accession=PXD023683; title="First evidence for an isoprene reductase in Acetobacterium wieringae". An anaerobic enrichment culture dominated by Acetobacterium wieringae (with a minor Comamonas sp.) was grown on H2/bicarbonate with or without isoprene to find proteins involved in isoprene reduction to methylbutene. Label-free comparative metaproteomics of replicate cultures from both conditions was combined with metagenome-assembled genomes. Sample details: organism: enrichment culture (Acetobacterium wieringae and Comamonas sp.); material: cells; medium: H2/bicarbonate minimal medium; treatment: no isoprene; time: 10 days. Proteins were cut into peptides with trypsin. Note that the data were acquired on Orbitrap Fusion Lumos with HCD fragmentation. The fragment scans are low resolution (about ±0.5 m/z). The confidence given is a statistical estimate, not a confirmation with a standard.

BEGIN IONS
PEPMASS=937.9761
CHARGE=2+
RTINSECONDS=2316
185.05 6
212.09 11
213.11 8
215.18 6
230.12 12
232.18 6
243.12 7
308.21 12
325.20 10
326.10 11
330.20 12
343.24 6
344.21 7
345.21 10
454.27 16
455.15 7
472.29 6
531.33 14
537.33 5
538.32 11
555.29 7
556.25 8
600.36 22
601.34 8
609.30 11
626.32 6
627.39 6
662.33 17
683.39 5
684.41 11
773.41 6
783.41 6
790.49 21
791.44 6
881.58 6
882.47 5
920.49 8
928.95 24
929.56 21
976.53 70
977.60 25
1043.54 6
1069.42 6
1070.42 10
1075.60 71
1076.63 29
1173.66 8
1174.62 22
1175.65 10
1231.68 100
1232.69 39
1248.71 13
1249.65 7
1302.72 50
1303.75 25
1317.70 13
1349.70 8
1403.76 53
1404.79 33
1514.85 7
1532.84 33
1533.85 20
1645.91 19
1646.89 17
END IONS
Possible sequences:
- QTLETAGVVWQMGELGR: 99%
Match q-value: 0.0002
Explained peaks: {"232.18": "y2", "345.21": "y3", "531.33": "y5", "662.33": "y6", "790.49": "y7", "976.53": "y8", "1075.60": "y9", "538.32": "y9++", "1174.62": "y10", "1231.68": "y11", "1302.72": "y12", "1403.76": "y13", "1532.84": "y14", "1645.91": "y15", "230.12": "b2", "343.24": "b3", "472.29": "b4", "215.18": "y2-NH3", "773.41": "y7-NH3", "1514.85": "y14-H2O", "212.09": "b2-H2O", "325.20": "b3-H2O", "326.10": "b3-NH3", "454.27": "b4-H2O", "555.29": "b5-H2O", "556.25": "b5-NH3", "626.32": "b6-H2O", "627.39": "b6-NH3", "683.39": "b7-H2O", "684.41": "b7-NH3", "783.41": "b8-NH3", "881.58": "b9-H2O", "928.95": "parent-H2O++", "791.44": "y7 M+1", "977.60": "y8 M+1", "1076.63": "y9 M+1", "1175.65": "y10 M+1", "1232.69": "y11 M+1", "1303.75": "y12 M+1", "1404.79": "y13 M+1", "1533.85": "y14 M+1", "1646.89": "y15 M+1"}